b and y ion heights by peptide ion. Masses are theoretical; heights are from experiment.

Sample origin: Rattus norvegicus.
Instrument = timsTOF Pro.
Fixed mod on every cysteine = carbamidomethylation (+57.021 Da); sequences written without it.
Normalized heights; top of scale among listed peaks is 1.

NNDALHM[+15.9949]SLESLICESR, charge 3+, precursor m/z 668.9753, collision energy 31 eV
332.6578 1.000 "y(5)^2"
415.1572 0.377 "b(4)"
450.1874 0.517 "b(8)^2"
506.7295 0.775 "b(9)^2"
551.2242 0.437 "y(4)"
571.2507 0.629 "b(10)^2"
664.3083 0.517 "y(5)"
665.3002 0.411 "b(6)"
777.3923 0.344 "y(6)"
795.8843 0.430 "y(13)^2"
864.4244 0.331 "y(7)"
888.9164 0.252 "y(15)^2"
993.4670 0.503 "y(8)"

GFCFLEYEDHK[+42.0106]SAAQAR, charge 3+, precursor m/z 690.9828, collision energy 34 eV
365.1278 0.706 "b(3)"
374.2146 0.108 "y(3)"
445.2518 0.155 "y(4)"
512.1962 0.304 "b(4)"
513.2598 0.062 "y(9)^2"
516.2889 0.706 "y(5)"
577.7811 0.299 "y(10)^2"
603.3209 0.675 "y(6)"
625.2803 0.046 "b(5)"
659.3127 0.820 "y(11)^2"
723.8340 0.928 "y(12)^2"
754.3229 0.320 "b(6)"
773.4265 0.443 "y(7)"
778.3297 0.165 "b(12)^2"
780.3761 1.000 "y(13)^2"
853.9103 0.474 "y(14)^2"
910.4854 0.113 "y(8)"
917.3862 0.258 "b(7)"
933.9256 0.330 "y(15)^2"
1025.5123 0.361 "y(9)"
1154.5549 0.134 "y(10)"
1317.6182 0.330 "y(11)"

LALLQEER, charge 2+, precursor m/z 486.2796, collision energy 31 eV
304.1616 0.584 "y(2)"
433.2041 0.577 "y(3)"
561.2627 0.555 "y(4)"
674.3468 1.000 "y(5)"
787.4308 0.591 "y(6)"
858.4680 0.299 "y(7)"

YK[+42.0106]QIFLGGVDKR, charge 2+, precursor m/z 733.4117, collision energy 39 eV
303.2139 0.808 "y(2)"
334.1761 0.579 "b(2)"
418.2408 0.230 "y(3)"
462.2347 0.822 "b(3)"
517.3093 0.124 "y(4)"
574.3307 0.154 "y(5)"
575.3188 0.370 "b(4)"
631.3522 1.000 "y(6)"
722.3872 0.195 "b(5)"
744.4363 0.732 "y(7)"
835.4713 0.289 "b(6)"
891.5047 0.784 "y(8)"
892.4927 0.173 "b(7)"
1004.5887 0.268 "y(9)"
1048.5826 0.114 "b(9)"
1132.6473 0.440 "y(10)"
1291.7045 0.178 "b(11)"
1302.7528 0.151 "y(11)"

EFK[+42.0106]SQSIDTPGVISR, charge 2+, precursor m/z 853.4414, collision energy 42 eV
262.1510 0.899 "y(2)"
375.2350 0.667 "y(3)"
447.2238 0.727 "b(3)"
531.3250 0.374 "y(5)"
534.2559 0.414 "b(4)"
628.3777 0.929 "y(6)"
729.4254 0.313 "y(7)"
749.3464 0.485 "b(6)"
844.4523 0.788 "y(8)"
862.4305 0.212 "b(7)"
957.5364 0.455 "y(9)"
977.4575 0.646 "b(8)"
1044.5684 0.939 "y(10)"
1078.5051 0.495 "b(9)"
1172.6270 1.000 "y(11)"
1259.6591 0.293 "y(12)"

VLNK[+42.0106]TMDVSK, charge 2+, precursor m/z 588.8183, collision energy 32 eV
213.1598 0.197 "b(2)"
234.1448 0.223 "y(2)"
327.2027 0.223 "b(3)"
333.2133 0.162 "y(3)"
448.2402 0.095 "y(4)"
497.3082 0.304 "b(4)"
579.2807 0.292 "y(5)"
598.3559 0.122 "b(5)"
680.3284 0.524 "y(6)"
844.4233 0.085 "b(7)"
850.4339 0.264 "y(7)"
943.4918 0.140 "b(8)"
964.4768 1.000 "y(8)"
1030.5238 0.138 "b(9)"
1077.5609 0.118 "y(9)"

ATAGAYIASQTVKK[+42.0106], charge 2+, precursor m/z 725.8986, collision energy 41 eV
301.1506 0.229 "b(4)"
317.2183 0.225 "y(2)"
372.1878 0.267 "b(5)"
416.2867 0.220 "y(3)"
517.3344 0.151 "y(4)"
535.2511 0.282 "b(6)"
645.3930 0.214 "y(5)"
648.3351 0.140 "b(7)"
719.3723 0.231 "b(8)"
732.4250 0.166 "y(6)"
803.4622 1.000 "y(7)"
916.5462 0.950 "y(8)"
934.4629 0.160 "b(10)"
1035.5105 0.125 "b(11)"
1079.6095 0.552 "y(9)"
1150.6466 0.134 "y(10)"
1207.6681 0.163 "y(11)"
1262.6740 0.068 "b(13)"
1278.7052 0.136 "y(12)"

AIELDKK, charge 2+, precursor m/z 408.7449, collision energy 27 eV
275.2078 0.213 "y(2)"
314.1711 0.130 "b(3)"
390.2347 0.202 "y(3)"
503.3188 0.478 "y(4)"
632.3614 1.000 "y(5)"
745.4454 0.143 "y(6)"

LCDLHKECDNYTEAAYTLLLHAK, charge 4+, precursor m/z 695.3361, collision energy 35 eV
355.2088 0.812 "y(3)"
398.2580 0.766 "y(7)^2"
468.2929 0.555 "y(4)"
479.7896 0.328 "y(8)^2"
581.3770 0.641 "y(5)"
586.2472 0.688 "b(9)^2"
694.4610 0.195 "y(6)"
724.8003 1.000 "b(11)^2"
775.3242 0.453 "b(12)^2"
795.5087 0.430 "y(7)"
839.8455 0.977 "b(13)^2"
875.3640 0.656 "b(14)^2"
958.5720 0.359 "y(8)"
992.4142 0.398 "b(16)^2"
1029.6091 0.383 "y(9)"
1171.4871 0.727 "b(9)"

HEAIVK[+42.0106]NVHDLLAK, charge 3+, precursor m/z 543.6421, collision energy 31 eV
267.1088 0.996 "b(2)"
331.2340 0.199 "y(3)"
338.1459 0.277 "b(3)"
348.7056 0.446 "y(6)^2"
444.3181 0.238 "y(4)"
451.2299 0.338 "b(4)"
455.2613 0.450 "y(8)^2"
535.7907 0.377 "b(9)^2"
540.3140 0.792 "y(9)^2"
550.2984 0.545 "b(5)"
559.3450 0.428 "y(5)"
589.8482 0.636 "y(10)^2"
593.3042 1.000 "b(10)^2"
646.3903 0.701 "y(11)^2"
649.8462 0.433 "b(11)^2"
681.9088 0.320 "y(12)^2"
696.4039 0.225 "y(6)"
706.3882 0.342 "b(12)^2"
720.4039 0.160 "b(6)"
741.9068 0.281 "b(13)^2"
746.4301 0.407 "y(13)^2"
795.4723 0.251 "y(7)"
834.4468 0.559 "b(7)"
909.5153 0.186 "y(8)"
933.5153 0.212 "b(8)"
1079.6207 0.190 "y(9)"
1178.6892 0.294 "y(10)"

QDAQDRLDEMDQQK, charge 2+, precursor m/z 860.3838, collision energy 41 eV
275.1714 0.471 "y(2)"
518.2569 1.000 "y(4)"
649.2974 0.632 "y(5)"
714.3165 0.598 "b(6)"
778.3400 0.816 "y(6)"
827.4006 0.391 "b(7)"
942.4276 0.736 "b(8)"
1317.5376 0.828 "b(11)"